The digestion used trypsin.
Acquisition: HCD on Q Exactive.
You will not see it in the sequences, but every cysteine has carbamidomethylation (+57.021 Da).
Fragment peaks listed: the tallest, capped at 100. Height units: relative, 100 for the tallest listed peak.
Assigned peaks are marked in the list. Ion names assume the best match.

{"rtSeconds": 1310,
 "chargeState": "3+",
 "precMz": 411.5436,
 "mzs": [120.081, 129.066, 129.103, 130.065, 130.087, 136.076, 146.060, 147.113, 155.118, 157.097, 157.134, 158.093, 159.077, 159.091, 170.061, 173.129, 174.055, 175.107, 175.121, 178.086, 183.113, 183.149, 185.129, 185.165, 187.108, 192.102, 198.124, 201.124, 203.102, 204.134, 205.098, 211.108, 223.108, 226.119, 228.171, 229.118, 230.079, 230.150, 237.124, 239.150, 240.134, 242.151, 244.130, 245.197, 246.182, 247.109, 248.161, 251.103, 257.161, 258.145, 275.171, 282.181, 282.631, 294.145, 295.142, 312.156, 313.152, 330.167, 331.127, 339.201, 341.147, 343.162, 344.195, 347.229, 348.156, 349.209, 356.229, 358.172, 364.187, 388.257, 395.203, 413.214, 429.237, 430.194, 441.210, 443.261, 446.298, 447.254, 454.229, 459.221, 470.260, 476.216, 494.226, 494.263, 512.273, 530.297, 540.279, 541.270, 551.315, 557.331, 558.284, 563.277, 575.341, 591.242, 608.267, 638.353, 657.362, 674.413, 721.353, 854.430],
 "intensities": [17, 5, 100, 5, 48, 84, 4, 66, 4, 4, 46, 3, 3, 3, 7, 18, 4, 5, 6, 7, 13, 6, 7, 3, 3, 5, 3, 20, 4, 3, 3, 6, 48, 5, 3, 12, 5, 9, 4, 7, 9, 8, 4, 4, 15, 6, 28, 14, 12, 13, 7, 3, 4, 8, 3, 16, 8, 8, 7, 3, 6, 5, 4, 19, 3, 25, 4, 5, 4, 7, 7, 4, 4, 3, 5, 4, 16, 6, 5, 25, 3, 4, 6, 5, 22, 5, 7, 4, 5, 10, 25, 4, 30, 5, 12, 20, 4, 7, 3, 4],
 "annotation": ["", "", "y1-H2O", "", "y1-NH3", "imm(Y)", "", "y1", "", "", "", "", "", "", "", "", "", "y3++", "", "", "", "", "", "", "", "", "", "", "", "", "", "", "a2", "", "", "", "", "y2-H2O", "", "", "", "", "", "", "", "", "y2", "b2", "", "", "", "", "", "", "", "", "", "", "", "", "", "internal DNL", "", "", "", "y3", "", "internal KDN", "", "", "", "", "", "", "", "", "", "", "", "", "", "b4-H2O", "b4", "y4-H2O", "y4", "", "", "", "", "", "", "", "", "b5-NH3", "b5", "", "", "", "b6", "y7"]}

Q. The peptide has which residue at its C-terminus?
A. Lysine, K.

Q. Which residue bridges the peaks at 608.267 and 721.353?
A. A residue mass of 113.084, that of leucine or isoleucine (L/I), matches the observed gap of 113.086.

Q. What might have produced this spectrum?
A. SYKDNLYTTK, probability 0.99
Further peaks fit a co-eluting peptide: KQSDVVEVTVK [z=3] - 246.182 -> y2 | 257.161 -> b2 | 344.195 -> b3 | 347.229 -> y3 | 446.298 -> y4 | 459.221 -> b4 | 575.341 -> y5 | 657.362 -> b6 | 674.413 -> y6